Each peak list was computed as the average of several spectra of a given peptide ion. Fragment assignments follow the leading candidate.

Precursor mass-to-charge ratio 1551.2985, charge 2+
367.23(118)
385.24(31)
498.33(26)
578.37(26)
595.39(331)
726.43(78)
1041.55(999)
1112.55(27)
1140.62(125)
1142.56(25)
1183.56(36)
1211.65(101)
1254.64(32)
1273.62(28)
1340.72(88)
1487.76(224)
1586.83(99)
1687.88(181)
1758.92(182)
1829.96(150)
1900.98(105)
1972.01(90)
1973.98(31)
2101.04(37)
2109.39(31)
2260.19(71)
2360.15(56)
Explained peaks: 367.23 -> b4-H2O, 385.24 -> b4, 498.33 -> b5, 578.37 -> y5-NH3, 595.39 -> y5, 726.43 -> y6, 1041.55 -> y9, 1112.55 -> b11-H2O, 1140.62 -> y10, 1183.56 -> b12-H2O, 1211.65 -> y11, 1340.72 -> y12, 1487.76 -> y13, 1586.83 -> y14, 1687.88 -> y15, 1758.92 -> y16, 1829.96 -> y17, 1900.98 -> y18, 1972.01 -> y19, 2101.04 -> y20, 2360.15 -> y23
Plausible peptides:
  AVLTIDETGTEAAAATVFEAVPMSMPPILR, probability 99%
Modifications: none
Share of listed intensity explained: 93%
Protein: Alpha-1-antitrypsin 1-2 (Serpina1b, P22599)
Taxon: Mus musculus
Order not fixed by the main ion series: A1-T4, D6-E7, T8-T10, P22-S24, P26-R30

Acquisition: The sample is from Mus musculus. Acquired with HCD fragmentation.